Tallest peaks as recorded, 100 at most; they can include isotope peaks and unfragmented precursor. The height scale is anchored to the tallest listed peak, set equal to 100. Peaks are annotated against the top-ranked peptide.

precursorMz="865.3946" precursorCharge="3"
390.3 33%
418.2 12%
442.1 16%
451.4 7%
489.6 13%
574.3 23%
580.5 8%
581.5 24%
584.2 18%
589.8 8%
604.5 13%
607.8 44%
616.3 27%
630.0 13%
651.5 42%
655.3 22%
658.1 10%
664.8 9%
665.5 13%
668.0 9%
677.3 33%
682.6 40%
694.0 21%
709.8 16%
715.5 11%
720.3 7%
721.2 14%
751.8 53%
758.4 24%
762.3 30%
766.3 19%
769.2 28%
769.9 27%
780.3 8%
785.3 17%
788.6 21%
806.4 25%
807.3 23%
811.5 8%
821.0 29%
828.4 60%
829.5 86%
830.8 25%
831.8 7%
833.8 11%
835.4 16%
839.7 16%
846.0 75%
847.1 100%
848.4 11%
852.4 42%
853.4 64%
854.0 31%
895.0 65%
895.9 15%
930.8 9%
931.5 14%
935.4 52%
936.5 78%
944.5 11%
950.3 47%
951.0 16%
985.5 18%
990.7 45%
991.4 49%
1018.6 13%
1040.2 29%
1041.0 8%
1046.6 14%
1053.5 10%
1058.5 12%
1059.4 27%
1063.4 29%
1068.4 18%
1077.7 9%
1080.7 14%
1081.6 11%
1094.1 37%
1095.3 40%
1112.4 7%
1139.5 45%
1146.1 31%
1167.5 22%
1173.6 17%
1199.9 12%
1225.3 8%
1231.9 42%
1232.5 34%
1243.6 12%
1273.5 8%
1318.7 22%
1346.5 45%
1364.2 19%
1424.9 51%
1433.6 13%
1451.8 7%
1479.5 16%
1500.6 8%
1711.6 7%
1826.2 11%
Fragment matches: y3 = 390.3 | b4 = 418.2 | b13-H2O^2 = 630.0 | y6 = 677.3 | b14^2 = 682.6 | b16^2 = 766.3 | y7 = 806.4 | y16^2 = 846.0 | b18^2 = 895.0 | y8 = 935.4 | b10 = 1018.6 | b21^2 = 1053.5 | b11-NH3 = 1058.5 | y9 = 1063.4 | b22-H2O^2 = 1094.1 | b23^2 or y22^2 = 1167.5 | y11 = 1231.9 | y12 = 1318.7
Best match: SSSRPNSTSNGSNSPAQEESTVQSR
Conf.: firm, 99%
Other contenders: nothing close
Mods: none
Elemental formula: C99H164N36O46
Calculated monoisotopic mass: 2593.1600 Da
Precursor error: +0.7 ppm
Explained intensity: 22%
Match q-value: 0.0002
Protein match: RING-type E3 ubiquitin transferase (KP509_32G049400, A0A8T2QTT3)
Protein's organism: Ceratopteris richardii
Neutral mass: 2593.162 Da
Residues the ladder does not order: S1-R4, P5-S9, G11-N13, P15-A16, S20-T21, Q23-R25

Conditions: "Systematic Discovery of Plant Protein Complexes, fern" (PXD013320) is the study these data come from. Sample: Ceratopteris richardii. Sample details: run type: fraction series; material: frond extract; extract: native extract, size exclusion chromatography. Digest: trypsin. MS instrument: Orbitrap Fusion. Expect fragment mass errors of up to 0.5 m/z.